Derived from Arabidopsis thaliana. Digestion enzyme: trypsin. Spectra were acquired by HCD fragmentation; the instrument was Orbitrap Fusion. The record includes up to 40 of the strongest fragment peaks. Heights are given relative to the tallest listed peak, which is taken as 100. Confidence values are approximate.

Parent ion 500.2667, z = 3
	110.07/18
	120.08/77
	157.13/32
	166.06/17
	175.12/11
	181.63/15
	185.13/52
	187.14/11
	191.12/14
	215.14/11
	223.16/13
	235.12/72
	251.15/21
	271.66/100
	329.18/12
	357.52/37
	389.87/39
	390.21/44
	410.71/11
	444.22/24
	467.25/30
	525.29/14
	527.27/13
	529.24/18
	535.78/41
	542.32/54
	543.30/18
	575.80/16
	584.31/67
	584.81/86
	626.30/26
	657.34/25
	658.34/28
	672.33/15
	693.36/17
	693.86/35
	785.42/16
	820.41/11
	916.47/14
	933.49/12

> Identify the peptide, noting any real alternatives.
{"IAFPHLYN[Deamidated]NRPR": "99%"}

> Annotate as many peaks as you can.
* 110.07 = H immonium
* 120.08 = F immonium
* 157.13 = a2
* 175.12 = y1
* 185.13 = b2
* 223.16 = int(HL-CO)
* 235.12 = int(PH)
* 251.15 = int(HL)
* 271.66 = y4++
* 329.18 = y5++
* 389.87 = y9+++
* 390.21 = y9+++ isotope
* 410.71 = y6++
* 467.25 = y7++
* 525.29 = y4-NH3
* 529.24 = int(HLYN[Deamidated])
* 535.78 = y8++
* 542.32 = y4
* 584.31 = y9++
* 584.81 = y9++ isotope
* 626.30 = int(PHLYN[Deamidated])
* 657.34 = y5
* 693.36 = y11++
* 820.41 = y6
* 916.47 = y7-NH3
* 933.49 = y7